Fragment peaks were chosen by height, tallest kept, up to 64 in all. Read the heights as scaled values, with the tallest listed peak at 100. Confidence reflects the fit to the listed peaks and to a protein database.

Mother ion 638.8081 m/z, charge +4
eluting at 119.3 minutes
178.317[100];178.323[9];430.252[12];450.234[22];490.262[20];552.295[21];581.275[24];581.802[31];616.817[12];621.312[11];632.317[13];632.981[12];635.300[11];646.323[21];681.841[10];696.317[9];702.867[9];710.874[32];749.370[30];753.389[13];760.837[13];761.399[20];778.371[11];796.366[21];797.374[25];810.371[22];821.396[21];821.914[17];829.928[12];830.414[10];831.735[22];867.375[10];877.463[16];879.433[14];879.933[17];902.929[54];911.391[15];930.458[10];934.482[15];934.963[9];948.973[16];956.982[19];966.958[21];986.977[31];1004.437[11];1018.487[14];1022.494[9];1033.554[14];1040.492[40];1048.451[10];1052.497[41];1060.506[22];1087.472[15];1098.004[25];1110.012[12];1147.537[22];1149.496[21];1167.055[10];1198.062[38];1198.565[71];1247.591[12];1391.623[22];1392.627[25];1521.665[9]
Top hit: FGIDMNTDHTLEEVGKQFDVTR
Assignment confidence: very strong, 99%
Other contenders: none found
Monoisotopic mass: 2551.2013 Da
Error: +0.8 ppm
Bond coverage: 18 of 21
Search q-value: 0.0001
Precursor neutral mass: 2551.203 Da
Annotation:
178.317[100] <none>;178.323[9] <none>;430.252[12] <none>;450.234[22] <c4>;490.262[20] <y4>;552.295[21] <none>;581.275[24] <c5>;581.802[31] <z10²⁺>;616.817[12] <none>;621.312[11] <z5>;632.317[13] <none>;632.981[12] <none>;635.300[11] <none>;646.323[21] <z11²⁺>;681.841[10] <none>;696.317[9] <c12²⁺>;702.867[9] <z12²⁺>;710.874[32] <y12²⁺>;749.370[30] <z6>;753.389[13] <z13²⁺>;760.837[13] <c13²⁺>;761.399[20] <y13²⁺>;778.371[11] <none>;796.366[21] <c7>;797.374[25] <none>;810.371[22] <c14²⁺>;821.396[21] <none>;821.914[17] <z14²⁺>;829.928[12] <y14²⁺>;830.414[10] <none>;831.735[22] <none>;867.375[10] <none>;877.463[16] <z7>;879.433[14] <z15²⁺>;879.933[17] <z15²⁺ iso1>;902.929[54] <c16²⁺>;911.391[15] <c8>;930.458[10] <none>;934.482[15] <z8>;934.963[9] <none>;948.973[16] <none>;956.982[19] <none>;966.958[21] <c17²⁺>;986.977[31] <z17²⁺>;1004.437[11] <none>;1018.487[14] <none>;1022.494[9] <none>;1033.554[14] <z9>;1040.492[40] <c18²⁺>;1048.451[10] <c9>;1052.497[41] <z18²⁺>;1060.506[22] <y18²⁺>;1087.472[15] <none>;1098.004[25] <c19²⁺>;1110.012[12] <z19²⁺>;1147.537[22] <c20²⁺>;1149.496[21] <c10>;1167.055[10] <none>;1198.062[38] <c21²⁺>;1198.565[71] <c21²⁺ iso1>;1247.591[12] <none>;1391.623[22] <c12>;1392.627[25] <c12 iso1>;1521.665[9] <none>

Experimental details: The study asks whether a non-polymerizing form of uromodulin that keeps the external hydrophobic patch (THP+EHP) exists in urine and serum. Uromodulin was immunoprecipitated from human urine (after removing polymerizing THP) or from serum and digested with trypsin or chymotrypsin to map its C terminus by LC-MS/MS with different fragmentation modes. For digestion, trypsin was used. The data were collected using EThcD fragmentation.